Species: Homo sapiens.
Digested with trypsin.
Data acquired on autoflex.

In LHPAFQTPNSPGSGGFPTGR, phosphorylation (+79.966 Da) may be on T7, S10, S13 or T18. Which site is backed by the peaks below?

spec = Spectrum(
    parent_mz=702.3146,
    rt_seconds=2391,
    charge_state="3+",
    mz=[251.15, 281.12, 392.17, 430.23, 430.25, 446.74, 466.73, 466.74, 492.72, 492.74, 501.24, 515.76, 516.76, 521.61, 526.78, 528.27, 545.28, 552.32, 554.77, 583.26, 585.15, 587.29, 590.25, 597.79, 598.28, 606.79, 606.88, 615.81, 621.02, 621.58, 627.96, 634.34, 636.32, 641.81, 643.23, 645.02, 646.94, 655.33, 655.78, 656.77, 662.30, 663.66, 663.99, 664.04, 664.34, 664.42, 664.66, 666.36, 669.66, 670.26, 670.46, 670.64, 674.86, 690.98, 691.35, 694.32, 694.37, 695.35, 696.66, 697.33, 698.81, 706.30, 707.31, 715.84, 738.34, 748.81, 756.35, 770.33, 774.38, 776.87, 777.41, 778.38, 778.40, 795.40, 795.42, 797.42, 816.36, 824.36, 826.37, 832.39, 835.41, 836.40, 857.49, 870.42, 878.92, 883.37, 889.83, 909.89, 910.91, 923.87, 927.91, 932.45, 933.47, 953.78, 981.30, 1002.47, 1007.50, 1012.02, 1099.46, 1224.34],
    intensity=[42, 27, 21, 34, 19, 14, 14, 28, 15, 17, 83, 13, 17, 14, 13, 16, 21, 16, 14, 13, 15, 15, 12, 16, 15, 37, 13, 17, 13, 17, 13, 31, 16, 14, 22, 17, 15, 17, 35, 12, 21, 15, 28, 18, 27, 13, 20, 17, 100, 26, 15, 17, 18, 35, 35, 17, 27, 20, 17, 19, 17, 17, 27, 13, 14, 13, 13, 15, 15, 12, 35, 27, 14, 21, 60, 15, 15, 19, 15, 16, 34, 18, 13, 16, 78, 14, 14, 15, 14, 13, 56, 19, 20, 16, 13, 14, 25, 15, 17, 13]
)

Agreement with b8++ at 446.74, b7+ at 795.42 and y11+ at 1099.46 is found for S10 but not for T7. The ion evidence from y10++ at 466.74, y9+ at 835.41 and y10+ at 932.45 matches a modified S10 and not a modification on S13. The ion evidence from y6+ at 634.34, y7+ at 691.35 and y9+ at 835.41 matches a modified S10 and not a modification on T18. The modified site is S10, giving LHPAFQTPNS(ph)PGSGGFPTGR.

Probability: 0.99
Annotated peaks: b2+ 251.15, y4+ 430.25, b8++ 446.74, y10++ 466.74, y11-H3PO4++ 501.24, y13-H3PO4++ 606.79, y6+ 634.34, y13++ 655.78, parent-H3PO4+++ 669.66, y7+ 691.35, b6+ 694.37, parent-NH3+++ 696.66, b13-H2O++ 698.81, y14++ 706.30, b15-H3PO4++ 715.84, y15++ 770.33, b7-H2O+ 777.41, y8+ 778.38, b7+ 795.42, y9+ 835.41, y18-H3PO4++ 878.92, y18++ 927.91, y10+ 932.45, y11+ 1099.46